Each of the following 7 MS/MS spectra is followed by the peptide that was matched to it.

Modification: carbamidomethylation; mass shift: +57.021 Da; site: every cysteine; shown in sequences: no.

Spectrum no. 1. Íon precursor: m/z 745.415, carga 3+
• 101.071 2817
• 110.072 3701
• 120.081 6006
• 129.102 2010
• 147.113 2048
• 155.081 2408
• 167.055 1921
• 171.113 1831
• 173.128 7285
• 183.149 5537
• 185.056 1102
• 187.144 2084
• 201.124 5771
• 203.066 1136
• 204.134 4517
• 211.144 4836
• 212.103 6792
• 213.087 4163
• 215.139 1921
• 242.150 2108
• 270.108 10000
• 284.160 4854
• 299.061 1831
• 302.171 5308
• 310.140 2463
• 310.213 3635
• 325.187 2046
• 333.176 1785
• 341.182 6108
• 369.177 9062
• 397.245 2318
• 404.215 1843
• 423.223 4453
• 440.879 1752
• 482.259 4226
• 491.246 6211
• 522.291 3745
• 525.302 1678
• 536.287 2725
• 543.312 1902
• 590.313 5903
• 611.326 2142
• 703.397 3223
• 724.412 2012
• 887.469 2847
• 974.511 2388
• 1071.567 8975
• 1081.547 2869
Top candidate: SLTLQPDPIVVPGDVIVSAEGK (prob. 99%)
Protein match: Ganglioside GM2 activator (Gm2a, A0A8I6A5G9) | Neutral mass: 2233.223 Da
Fragment annotation:
ion	m/z
int(PGD)	270.108
int(VPGD)	369.177
y11	1071.567
a2	173.128
y5	491.246
y6	590.313
b2	201.124
b3	302.171
b3-H2O	284.160
y2	204.134
int(PDPI)	423.223
int(PGDVI)	482.259
int(PDPIV)	522.291
int(PIV)	310.213
y7	703.397
imm Q	101.071
y11++	536.287
int(PDP)	310.140
y10	974.511
b4-H2O	397.245
y1	147.113
y1-H2O	129.102
b5	543.312
y4	404.215
y3	333.176
b5-H2O	525.302

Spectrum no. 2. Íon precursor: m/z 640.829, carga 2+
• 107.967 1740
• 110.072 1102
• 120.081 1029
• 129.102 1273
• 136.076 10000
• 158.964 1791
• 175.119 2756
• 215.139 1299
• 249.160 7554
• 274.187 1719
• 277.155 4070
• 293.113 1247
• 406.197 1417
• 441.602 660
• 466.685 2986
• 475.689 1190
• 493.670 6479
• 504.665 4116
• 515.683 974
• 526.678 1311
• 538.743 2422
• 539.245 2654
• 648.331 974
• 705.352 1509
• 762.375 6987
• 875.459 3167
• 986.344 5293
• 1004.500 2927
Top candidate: LYEIGGGTSEVR (prob. 99%)
Protein match: Isovaleryl-CoA dehydrogenase, mitochondrial (Ivd, P12007) | Neutral mass: 1279.643 Da
Fragment annotation:
ion	m/z
imm Y	136.076
a2	249.160
y8	762.375
b2	277.155
y9	875.459
y10	1004.500
y1	175.119
y2	274.187
y7	705.352
b3	406.197
int(YE)	293.113
y6	648.331

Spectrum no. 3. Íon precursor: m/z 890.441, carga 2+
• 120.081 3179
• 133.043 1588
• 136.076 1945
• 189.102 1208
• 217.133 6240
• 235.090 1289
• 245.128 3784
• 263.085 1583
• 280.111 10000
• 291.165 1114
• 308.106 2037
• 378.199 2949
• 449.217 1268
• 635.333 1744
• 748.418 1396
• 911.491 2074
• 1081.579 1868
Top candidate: CFPFFGLYLGTVSGSK (prob. 90%)
Neutral mass: 1778.867 Da
Fragment annotation:
ion	m/z
a2	280.111
int(FP-CO)	217.133
int(FP)	245.128
imm F	120.081
y4	378.199
y9	911.491
b2	308.106
imm Y	136.076
y11	1081.579
y7	635.333
a1	133.043
y8	748.418
int(PFFG)	449.217
y3	291.165

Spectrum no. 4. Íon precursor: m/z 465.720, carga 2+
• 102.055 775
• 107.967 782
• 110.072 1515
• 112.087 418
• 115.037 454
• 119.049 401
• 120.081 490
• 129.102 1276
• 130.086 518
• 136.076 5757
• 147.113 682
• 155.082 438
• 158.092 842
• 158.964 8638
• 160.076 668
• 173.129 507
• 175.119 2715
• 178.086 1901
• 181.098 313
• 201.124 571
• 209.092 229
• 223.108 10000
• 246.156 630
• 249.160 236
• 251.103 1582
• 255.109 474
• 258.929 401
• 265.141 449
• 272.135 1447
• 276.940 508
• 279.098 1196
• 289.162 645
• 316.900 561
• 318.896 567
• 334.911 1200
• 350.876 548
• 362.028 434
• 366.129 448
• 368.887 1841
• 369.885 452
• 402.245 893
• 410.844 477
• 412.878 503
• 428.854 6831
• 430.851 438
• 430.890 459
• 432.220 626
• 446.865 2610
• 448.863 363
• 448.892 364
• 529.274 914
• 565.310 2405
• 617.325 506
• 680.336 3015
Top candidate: SYDYLNR (prob. 99%)
Protein match: AADACL2 family member 2 (Aadacl2fm2, M0R509) | Neutral mass: 929.425 Da
Fragment annotation:
ion	m/z
a2	223.108
imm Y	136.076
y5	680.336
y1	175.119
y4	565.310
b2	251.103
y2-NH3	272.135
int(YD)	279.098
y3	402.245
y1-NH3	158.092
y2	289.162
b3	366.129
imm R-NH3	112.087

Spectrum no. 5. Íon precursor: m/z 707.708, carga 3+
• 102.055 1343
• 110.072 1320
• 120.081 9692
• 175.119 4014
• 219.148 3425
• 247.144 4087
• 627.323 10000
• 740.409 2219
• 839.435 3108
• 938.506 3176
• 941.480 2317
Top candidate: VFVQHIDVLENSLGFTFR (prob. 90%)
Protein match: Alpha-2u globulin (Obp3, Q63213) | Neutral mass: 2120.102 Da
Fragment annotation:
ion	m/z
y5	627.323
imm F	120.081
b2	247.144
y1	175.119
a2	219.148
b8	938.506
b7	839.435
y8	941.480
y6	740.409
imm E	102.055
imm H	110.072

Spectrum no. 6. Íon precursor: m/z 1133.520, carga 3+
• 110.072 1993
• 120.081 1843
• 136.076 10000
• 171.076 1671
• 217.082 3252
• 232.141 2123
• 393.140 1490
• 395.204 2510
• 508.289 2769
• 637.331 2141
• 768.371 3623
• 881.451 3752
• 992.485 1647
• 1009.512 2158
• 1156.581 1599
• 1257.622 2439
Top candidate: TDYDNYVM(+15.99)FHLVNVNNGETFQLMELYGR (prob. 90%)
Protein match: Alpha-2u globulin (Obp3, Q63213) | Neutral mass: 3397.538 Da
Fragment annotation:
ion	m/z
imm Y	136.076
y7	881.451
y6	768.371
b2	217.082
y4	508.289
y3	395.204
y10	1257.622
y8	1009.512
y5	637.331
y2	232.141
imm H	110.072
imm F	120.081
y17++	992.485
y9	1156.581
int(YDN)	393.140

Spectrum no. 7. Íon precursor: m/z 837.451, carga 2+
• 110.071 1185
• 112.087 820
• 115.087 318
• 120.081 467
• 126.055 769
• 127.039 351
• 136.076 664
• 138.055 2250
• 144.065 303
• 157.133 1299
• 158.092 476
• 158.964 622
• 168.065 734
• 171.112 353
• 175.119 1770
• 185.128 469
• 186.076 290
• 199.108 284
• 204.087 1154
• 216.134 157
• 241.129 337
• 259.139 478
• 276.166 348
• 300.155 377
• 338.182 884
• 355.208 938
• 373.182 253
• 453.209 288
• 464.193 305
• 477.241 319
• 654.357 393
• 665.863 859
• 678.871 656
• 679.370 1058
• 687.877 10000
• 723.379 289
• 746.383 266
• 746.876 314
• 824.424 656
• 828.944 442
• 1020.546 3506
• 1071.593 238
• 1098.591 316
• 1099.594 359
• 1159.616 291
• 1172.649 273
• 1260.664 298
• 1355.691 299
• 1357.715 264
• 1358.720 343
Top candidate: ALDPTRPVTFVSNTR (prob. 99%)
Protein match: Beta-glucuronidase (Gusb, P06760) | Neutral mass: 1672.887 Da
Fragment annotation:
ion	m/z
y12++	687.877
y9	1020.546
y1	175.119
a2	157.133
y12-NH3++	679.370
int(PTR)	355.208
imm R-NH3	112.087
y7	824.424
y12-H2O++	678.871
y2-NH3	259.139
y1-NH3	158.092
b2	185.128
imm F	120.081
parent-NH3++	828.944
b6	654.357
b3	300.155
b10 M+1	1099.594
int(PT-CO)	171.112
y2	276.166
y12-NH3 M+1	1358.720
y4	477.241
b10	1098.591
y11-NH3	1260.664
y10-NH3	1159.616
y6	723.379
int(PT)	199.108
y12-NH3	1357.715
y3-NH3	373.182

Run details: This one is from Rattus norvegicus. Scent marks, urine or clitoral gland extracts diluted in 25 mM ammonium bicarbonate, in-solution trypsin digestion; nanoLC C18 (50 cm) 3-40% acetonitrile gradient, Q Exactive or Q Exactive HF, DDA top-10 HCD, label-free quantification. The peptides result from digestion with trypsin.